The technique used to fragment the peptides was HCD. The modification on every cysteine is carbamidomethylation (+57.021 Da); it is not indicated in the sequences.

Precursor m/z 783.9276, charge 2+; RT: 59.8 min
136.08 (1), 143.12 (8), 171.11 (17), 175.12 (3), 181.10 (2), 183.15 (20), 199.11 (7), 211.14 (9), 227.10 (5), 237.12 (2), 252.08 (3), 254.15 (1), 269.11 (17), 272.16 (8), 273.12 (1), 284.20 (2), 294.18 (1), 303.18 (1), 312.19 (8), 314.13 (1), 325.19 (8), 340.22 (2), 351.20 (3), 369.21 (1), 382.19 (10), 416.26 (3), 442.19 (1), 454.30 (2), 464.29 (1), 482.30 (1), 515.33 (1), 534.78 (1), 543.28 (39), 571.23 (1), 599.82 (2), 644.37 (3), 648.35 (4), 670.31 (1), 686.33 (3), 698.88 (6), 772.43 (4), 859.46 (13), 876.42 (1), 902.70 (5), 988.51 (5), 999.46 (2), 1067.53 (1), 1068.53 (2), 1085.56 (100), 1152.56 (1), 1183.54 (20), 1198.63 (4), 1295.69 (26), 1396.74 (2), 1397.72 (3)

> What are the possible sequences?
AVTPIPESQEVLQR
Assignment confidence: very high, 99%

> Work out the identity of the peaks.
a2 143.12; b2 171.11; y1 175.12; int TP-H2O 181.10; int PI-CO 183.15; int TP 199.11; int PI 211.14; int PE 227.10; b3-H2O 254.15; b3 272.16; int TPI-H2O 294.18; y2 303.18; int TPI 312.19; int PES 314.13; b4-H2O 351.20; b4 369.21; y3 416.26; int PESQ 442.19; a5 454.30; b5-H2O 464.29; b5 482.30; y4 515.33; y9-NH3^2+ 534.78; y9^2+ 543.28; int PESQE 571.23; y10^2+ 599.82; y5 644.37; y11^2+ 648.35; int PESQEV 670.31; y12^2+ 698.88; y6 772.43; y7 859.46; y8 988.51; y9-NH3 1068.53; y9 1085.56; y10 1198.63; y11 1295.69; y12 1396.74

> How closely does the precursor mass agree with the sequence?
m/z calculated: 783.9279. Resulting error: -0.4 ppm.